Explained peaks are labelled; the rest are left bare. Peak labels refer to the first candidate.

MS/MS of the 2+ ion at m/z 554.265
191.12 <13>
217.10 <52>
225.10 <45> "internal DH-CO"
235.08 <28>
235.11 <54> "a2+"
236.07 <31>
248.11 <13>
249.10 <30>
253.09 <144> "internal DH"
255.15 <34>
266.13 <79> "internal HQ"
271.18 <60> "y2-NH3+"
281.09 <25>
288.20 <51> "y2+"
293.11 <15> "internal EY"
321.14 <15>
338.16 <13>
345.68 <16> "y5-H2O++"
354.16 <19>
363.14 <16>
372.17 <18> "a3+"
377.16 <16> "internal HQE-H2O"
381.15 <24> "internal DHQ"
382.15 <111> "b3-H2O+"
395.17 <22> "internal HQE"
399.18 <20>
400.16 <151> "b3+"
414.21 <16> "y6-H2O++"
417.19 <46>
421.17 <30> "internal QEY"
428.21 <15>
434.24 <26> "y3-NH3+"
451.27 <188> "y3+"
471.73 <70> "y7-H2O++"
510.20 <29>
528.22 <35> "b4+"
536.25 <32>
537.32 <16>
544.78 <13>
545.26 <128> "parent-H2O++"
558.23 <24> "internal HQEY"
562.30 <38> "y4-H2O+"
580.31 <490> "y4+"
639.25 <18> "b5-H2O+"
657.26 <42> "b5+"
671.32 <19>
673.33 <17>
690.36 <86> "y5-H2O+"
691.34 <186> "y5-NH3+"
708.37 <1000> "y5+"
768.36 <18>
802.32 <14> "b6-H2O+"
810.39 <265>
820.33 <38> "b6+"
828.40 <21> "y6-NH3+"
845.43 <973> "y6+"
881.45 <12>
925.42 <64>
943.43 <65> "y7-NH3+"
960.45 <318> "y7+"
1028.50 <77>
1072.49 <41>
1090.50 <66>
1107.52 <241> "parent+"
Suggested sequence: FDHQEYLR
ID confidence: 99%
Modified residues: none
Chemical formula: C50H70N14O15
Monoisotopic mass: 1106.5145 Da
Matched intensity: 82%
Bonds covered: 6 of 7
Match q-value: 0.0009
Protein: Urea amidolyase (DUR1,2, P32528)
Position in protein: 1703-1710
Measured neutral mass: 1106.515 Da
Peptide ends: one end was not made by the enzyme
Residues whose order the peaks leave open: L7-R8

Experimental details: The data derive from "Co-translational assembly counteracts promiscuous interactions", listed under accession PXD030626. The sample analysed here came from Saccharomyces cerevisiae. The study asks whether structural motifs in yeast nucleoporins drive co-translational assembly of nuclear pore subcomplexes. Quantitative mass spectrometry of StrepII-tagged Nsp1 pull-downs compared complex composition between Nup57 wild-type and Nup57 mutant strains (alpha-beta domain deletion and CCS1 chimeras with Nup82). Recorded for this sample: material: affinity pull-down eluate. Digestion enzyme: trypsin. Acquired on Orbitrap Fusion Lumos. Fragment m/z values are singly charged equivalents where a charge could be assigned, and as recorded otherwise.